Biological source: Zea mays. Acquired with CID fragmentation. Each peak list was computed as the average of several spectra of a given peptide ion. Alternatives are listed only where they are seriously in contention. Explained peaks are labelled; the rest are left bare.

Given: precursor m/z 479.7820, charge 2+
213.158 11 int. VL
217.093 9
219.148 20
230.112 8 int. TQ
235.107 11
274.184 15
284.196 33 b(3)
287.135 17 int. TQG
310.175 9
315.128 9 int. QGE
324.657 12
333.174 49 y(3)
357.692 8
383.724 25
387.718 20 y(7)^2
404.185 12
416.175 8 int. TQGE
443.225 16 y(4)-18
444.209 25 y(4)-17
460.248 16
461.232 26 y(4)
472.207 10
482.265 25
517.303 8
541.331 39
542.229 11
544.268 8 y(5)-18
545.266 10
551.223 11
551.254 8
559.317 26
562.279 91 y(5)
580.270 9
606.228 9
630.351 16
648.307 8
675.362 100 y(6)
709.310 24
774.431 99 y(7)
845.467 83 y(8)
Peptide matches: {"IAVLTQGEK": "99%"}
Formula: C42H75N11O14 | Calculated mass: 957.5495 Da | Share of listed intensity explained: 63% | Backbone bonds with an ion: 6 of 8 | Residues whose order the peaks leave open: G7-K9